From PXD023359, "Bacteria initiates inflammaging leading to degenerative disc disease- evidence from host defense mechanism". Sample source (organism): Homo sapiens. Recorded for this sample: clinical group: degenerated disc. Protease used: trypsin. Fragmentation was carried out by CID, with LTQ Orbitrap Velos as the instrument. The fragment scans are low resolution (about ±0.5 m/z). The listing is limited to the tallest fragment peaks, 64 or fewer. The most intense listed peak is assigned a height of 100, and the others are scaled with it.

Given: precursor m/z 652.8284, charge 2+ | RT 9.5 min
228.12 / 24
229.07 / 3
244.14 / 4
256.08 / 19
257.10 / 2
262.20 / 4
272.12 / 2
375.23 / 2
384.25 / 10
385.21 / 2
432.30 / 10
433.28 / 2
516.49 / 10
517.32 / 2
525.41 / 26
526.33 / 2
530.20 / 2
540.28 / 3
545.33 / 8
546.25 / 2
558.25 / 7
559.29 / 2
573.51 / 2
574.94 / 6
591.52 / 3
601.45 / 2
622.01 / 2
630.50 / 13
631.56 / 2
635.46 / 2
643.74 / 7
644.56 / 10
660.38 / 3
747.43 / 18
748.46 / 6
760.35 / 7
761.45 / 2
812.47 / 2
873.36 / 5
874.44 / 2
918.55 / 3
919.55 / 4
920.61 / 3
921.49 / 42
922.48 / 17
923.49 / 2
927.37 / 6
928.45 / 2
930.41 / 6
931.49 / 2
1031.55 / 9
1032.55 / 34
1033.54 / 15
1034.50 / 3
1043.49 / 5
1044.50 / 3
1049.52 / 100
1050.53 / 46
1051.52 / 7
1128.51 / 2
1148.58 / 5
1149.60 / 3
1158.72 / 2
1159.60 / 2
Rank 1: [+57.0215]-VVQC[+71.0371]SDLGLDK
ID confidence: medium
Peak labels:
ion	m/z
a2+	228.12
y2-H2O+	244.14
b2+	256.08
y2+	262.20
y3+	375.23
b3+	384.25
b3+ M+1	385.21
y4+	432.30
y4+ M+1	433.28
y9-H2O++	516.49
y9++	525.41
b4-H2O+	540.28
y5+	545.33
y5+ M+1	546.25
b4+	558.25
b4+ M+1	559.29
y10++	574.94
y6+	660.38
y7+	747.43
y7+ M+1	748.46
b6+	760.35
b6+ M+1	761.45
b7+	873.36
b7+ M+1	874.44
y8+	921.49
y8+ M+1	922.48
b8+	930.41
b8+ M+1	931.49
y9-H2O+	1031.55
y9-NH3+	1032.55
y9-NH3+ M+1	1033.54
b9+	1043.49
b9+ M+1	1044.50
y9+	1049.52
y9+ M+1	1050.53
y10+	1148.58
y10+ M+1	1149.60